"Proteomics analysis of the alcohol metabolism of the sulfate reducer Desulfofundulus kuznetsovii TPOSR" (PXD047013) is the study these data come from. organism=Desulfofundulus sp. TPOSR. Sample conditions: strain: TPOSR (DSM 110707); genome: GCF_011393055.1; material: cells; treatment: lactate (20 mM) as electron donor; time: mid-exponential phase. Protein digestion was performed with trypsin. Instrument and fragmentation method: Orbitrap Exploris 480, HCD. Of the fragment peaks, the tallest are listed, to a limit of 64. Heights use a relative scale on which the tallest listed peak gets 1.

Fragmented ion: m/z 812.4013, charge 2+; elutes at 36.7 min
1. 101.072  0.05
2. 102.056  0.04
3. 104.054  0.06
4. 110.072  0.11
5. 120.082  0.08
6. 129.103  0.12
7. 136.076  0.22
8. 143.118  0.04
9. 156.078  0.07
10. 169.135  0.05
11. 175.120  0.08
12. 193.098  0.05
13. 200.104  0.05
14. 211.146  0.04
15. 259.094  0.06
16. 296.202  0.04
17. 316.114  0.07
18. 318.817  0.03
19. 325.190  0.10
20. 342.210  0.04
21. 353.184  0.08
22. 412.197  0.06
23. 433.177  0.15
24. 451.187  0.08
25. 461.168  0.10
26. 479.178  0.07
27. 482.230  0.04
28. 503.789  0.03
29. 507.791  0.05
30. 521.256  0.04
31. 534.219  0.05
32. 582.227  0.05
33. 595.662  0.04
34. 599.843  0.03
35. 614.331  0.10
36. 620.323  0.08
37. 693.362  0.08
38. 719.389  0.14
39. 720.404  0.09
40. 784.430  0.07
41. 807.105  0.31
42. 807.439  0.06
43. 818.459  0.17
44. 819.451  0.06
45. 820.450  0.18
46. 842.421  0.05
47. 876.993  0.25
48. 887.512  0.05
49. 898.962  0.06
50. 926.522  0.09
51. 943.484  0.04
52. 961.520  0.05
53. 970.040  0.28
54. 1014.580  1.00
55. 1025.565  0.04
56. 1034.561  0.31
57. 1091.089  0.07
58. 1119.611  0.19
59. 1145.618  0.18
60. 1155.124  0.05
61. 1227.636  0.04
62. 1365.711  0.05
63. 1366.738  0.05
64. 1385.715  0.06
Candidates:
1) EEGYMPVVVVSAMGR 99%
Error: +5.2 ppm
Matched intensity: 38%
Bond coverage: 9 of 14
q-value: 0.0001
Residues whose order the peaks leave open: P6-V7, S11-G14
Peaks accounted for:
a1: 102.056
Imm-M: 104.054
Imm-Y: 136.076
y1: 175.120
b2: 259.094
b3: 316.114
a4: 451.187
b4-H2O: 461.168
b4: 479.178
y10++: 507.791
y5: 521.256
y6: 620.323
y7: 719.389
y8: 818.459
y10: 1014.580
y11: 1145.618
y13: 1365.711